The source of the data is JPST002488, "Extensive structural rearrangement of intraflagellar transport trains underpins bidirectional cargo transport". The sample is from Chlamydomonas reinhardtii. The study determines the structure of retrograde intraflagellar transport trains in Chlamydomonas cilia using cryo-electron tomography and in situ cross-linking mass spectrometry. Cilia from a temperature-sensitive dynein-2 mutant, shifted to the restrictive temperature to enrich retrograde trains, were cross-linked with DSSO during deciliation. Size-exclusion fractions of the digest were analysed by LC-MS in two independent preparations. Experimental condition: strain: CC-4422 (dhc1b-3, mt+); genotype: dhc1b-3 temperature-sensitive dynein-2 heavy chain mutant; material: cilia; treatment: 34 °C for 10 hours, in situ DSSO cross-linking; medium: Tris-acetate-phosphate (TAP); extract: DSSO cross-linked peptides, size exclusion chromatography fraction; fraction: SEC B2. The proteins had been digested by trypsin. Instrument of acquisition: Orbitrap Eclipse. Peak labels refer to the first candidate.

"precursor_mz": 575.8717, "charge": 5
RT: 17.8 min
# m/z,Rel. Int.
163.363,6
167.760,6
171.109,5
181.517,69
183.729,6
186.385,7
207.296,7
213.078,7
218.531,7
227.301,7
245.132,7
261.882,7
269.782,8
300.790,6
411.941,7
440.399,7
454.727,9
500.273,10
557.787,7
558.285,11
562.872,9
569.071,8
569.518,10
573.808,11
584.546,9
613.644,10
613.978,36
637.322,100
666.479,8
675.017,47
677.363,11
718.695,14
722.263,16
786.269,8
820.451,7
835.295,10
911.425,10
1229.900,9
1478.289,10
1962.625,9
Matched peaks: internal ML at 245.132, y(8)++ at 500.273, y(9)++ at 557.787, y(15)+++ at 613.644, y(16)+++ at 637.322, y(17)+++ at 675.017, y(5) at 677.363, y(18)+++ at 718.695, b(7) at 722.263, b(8)-H2O at 835.295
Plausible peptides:
1) FGDEGSEMLADIRPNEDHGKEYIPR | fairly high, 90%
PTMs: none | Formula: C123H187N35O43S | Mass error: -0.7 ppm | Intensity explained: 42% | Bonds covered: 7 of 24 | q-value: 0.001 | Precursor neutral mass: 2874.322 Da